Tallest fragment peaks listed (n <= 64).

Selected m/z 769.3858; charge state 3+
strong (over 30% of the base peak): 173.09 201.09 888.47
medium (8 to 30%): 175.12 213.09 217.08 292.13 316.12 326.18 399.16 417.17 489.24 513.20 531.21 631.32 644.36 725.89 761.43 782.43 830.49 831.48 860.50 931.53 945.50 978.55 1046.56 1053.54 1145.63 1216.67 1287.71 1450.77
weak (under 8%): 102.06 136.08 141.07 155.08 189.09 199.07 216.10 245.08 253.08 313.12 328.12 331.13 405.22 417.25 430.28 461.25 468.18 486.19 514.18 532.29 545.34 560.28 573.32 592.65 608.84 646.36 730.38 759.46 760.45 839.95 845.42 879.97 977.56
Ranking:
#1 AEDTNPDLYAAVDAVSEKLER | 99%
PTMs: none; Molecular formula: C98H156N26O38; Precursor error: +12.2 ppm; Cleavages seen: 16 of 20; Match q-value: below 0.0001
Identified fragments:
- 102.06: Imm-E
- 136.08: Imm-Y
- 173.09: a2
- 175.12: y1
- 189.09: int. DT-CO
- 199.07: int. DT-H2O
- 201.09: b2
- 213.09: int. PD
- 216.10: int. TN
- 217.08: int. DT
- 245.08: int. ED
- 313.12: int. DTN-H2O
- 316.12: b3
- 326.18: int. PDL
- 331.13: int. DTN
- 399.16: b4-H2O
- 405.22: int. YAAV
- 417.17: b4
- 417.25: y3
- 489.24: int. PDLY
- 513.20: b5-H2O
- 514.18: b5-NH3
- 531.21: b5
- 560.28: int. PDLYA
- 573.32: y10 2+
- 608.84: y11 2+
- 631.32: int. PDLYAA
- 644.36: y12 2+
- 725.89: y13 2+
- 761.43: y6
- 782.43: y14 2+
- 839.95: y15 2+
- 860.50: y7
- 879.97: y16-NH3 2+
- 888.47: y16 2+
- 931.53: y8
- 945.50: y17 2+
- 1046.56: y9
- 1053.54: y19 2+
- 1145.63: y10
- 1216.67: y11
- 1287.71: y12
- 1450.77: y13

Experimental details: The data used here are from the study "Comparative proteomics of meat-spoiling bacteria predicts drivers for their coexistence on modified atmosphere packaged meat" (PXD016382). The sample: material: bacterial cells; medium: meat simulation medium; time: exponential growth phase. Enzyme used for proteolysis: trypsin. Instrument: Q Exactive HF-X (fragmentation by HCD).